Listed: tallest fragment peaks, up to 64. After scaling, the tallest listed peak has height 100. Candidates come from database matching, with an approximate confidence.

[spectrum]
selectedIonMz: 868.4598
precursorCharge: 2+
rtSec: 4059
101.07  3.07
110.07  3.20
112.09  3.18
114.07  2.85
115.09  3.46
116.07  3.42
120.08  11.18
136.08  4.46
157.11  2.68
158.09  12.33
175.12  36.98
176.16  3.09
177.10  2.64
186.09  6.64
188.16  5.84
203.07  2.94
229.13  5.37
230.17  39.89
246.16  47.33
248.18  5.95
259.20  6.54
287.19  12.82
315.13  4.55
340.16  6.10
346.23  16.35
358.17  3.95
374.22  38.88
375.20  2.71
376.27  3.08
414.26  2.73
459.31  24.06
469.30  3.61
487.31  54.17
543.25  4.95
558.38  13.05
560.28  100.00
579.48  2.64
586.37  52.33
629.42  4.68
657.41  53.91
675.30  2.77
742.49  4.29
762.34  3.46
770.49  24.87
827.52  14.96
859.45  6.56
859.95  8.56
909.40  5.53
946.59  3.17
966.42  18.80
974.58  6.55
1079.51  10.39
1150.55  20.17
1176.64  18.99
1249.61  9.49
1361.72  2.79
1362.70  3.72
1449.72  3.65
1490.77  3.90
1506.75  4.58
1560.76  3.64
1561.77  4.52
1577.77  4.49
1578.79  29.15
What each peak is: 560.28: y5, 487.31: b3, 657.41: b5, 586.37: b4, 246.16: y2, 230.17: tag ion, 374.22: b2, 175.12: y1, 770.49: b6, 459.31: a3, 1150.55: y11, 1176.64: b10, 966.42: y9, 346.23: a2, 827.52: b7, 558.38: a4, 287.19: b1, 158.09: y1-NH3, 120.08: Imm-F, 1079.51: y10, 1249.61: y12, 859.95: precursor-NH3^2+, 186.09: int. GQ, 859.45: precursor-H2O^2+, 974.58: b8, 259.20: a1, 909.40: y8, 229.13: y2-NH3, 543.25: y5-NH3, 629.42: a5, 315.13: int. GQE, 742.49: a6, 358.17: y3-NH3, 1490.77: b13, 1362.70: y13, 1449.72: y14, 469.30: b3-H2O, 762.34: y7, 112.09: Imm-R-NH3, 946.59: a8, 101.07: Imm-Q, 203.07: int. SD, 1361.72: b12, 675.30: y6, 375.20: y3, 157.11: y1-H2O
Matches:
#1 [TMT6plex]-GSLVALGFSDGQEAR (secure)
Mods: a TMT 6/10/11-plex tag on the N-terminus | Monoisotopic mass: 1734.9104 Da | Error: -3.1 ppm | Share of listed intensity explained: 89% | Backbone bonds with an ion: 13 of 14 | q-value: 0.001 | Observed mass: 1734.905 Da | Order not fixed by the main ion series: G11-Q12

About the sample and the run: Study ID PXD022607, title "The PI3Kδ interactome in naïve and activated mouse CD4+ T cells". The material is from Mus musculus. Conditions of this sample: material: CD4+ T cell blasts; extract: streptavidin affinity purification; mixed: p110δ-AviTag vs control pull-down, unstimulated vs TCR-stimulated. enzyme=trypsin. Instrument used: Q Exactive Plus. Fragmentation used: HCD.